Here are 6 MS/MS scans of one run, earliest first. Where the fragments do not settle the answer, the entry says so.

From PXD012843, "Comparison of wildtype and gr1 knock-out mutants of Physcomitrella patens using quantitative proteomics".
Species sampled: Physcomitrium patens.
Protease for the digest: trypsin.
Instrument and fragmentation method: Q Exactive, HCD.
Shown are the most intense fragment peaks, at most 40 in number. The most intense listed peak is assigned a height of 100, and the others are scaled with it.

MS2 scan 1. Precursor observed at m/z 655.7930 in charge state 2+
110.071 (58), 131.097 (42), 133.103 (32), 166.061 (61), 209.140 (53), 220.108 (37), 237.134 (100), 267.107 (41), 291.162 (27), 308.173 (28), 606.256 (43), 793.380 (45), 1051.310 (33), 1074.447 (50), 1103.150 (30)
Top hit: VHAEGPYGHETN (90%)
Ions assigned: 110.07 imm H, 209.14 a2, 237.13 b2, 267.11 int(HE), 308.17 b3, 606.26 y11++, 1074.45 y10

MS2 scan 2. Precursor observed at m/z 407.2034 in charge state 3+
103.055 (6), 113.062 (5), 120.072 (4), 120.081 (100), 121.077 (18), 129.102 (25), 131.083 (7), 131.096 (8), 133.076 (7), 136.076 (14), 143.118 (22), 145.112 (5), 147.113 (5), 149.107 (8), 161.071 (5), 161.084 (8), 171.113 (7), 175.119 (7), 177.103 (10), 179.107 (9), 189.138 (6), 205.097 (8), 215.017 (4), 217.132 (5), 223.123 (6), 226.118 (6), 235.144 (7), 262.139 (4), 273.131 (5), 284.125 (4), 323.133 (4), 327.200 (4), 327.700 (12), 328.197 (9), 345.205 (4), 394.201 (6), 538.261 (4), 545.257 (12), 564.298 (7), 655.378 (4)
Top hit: FGLDNKPADKD (55%)
Ions assigned: 120.08 imm F, 177.10 a2, 205.10 b2, 262.14 y2, 273.13 y5++, 284.13 int(PAD), 394.20 y7++, 545.26 y5

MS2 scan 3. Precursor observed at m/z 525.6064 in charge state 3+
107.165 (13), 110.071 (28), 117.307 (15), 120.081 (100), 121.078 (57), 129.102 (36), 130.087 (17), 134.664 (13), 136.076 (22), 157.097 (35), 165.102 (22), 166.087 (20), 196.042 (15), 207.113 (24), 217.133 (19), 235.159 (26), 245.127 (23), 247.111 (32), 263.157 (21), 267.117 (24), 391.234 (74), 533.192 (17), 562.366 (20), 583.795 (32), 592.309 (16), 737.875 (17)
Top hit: VGSFQGEEIHVPFK isolated at M+1 (85%)
Ions assigned: 110.07 imm H, 120.08 imm F, 129.10 a2, 130.09 y1-NH3, 157.10 b2, 217.13 int(PF-CO), 245.13 int(PF), 391.23 y3, 583.80 y10-NH3++, 592.31 y10++, 737.88 y13++

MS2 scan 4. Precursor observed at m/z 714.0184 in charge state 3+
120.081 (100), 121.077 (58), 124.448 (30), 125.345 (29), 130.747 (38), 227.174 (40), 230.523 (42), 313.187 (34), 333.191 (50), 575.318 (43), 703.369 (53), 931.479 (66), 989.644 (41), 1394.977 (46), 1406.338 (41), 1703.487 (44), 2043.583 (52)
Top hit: M[Oxidation]KENSFLGADVDLQELASR isolated at M+1 (55%)
Ions assigned: 120.08 imm F, 333.19 y3, 575.32 y5, 703.37 y6, 931.48 y8

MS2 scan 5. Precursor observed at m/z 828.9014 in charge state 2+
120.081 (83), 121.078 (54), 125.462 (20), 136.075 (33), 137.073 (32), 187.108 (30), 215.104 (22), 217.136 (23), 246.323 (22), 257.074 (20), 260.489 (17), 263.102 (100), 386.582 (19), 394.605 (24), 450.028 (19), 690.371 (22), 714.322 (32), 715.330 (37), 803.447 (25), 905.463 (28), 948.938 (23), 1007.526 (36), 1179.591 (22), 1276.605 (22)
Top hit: FDVDGDGFITAEELK isolated at M+1 (90%)
Ions assigned: 120.08 imm F, 187.11 int(DV-CO), 215.10 int(DV), 263.10 b2, 690.37 y6, 803.45 y7, 1007.53 y9, 1179.59 y11, 1276.61 y12-H2O

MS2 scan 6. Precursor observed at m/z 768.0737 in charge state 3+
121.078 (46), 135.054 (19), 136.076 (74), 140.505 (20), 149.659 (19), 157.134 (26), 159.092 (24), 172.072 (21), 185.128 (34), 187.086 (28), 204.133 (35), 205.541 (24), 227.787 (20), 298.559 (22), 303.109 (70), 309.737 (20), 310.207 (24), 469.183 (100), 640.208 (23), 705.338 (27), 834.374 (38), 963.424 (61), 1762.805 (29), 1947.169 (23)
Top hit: ALYPVLLGNGNLIEEGDLTDGK isolated at M+1 (55%)
Ions assigned: 136.08 imm Y, 157.13 a2, 185.13 b2, 204.13 y2, 705.34 y7, 834.37 y8, 963.42 y9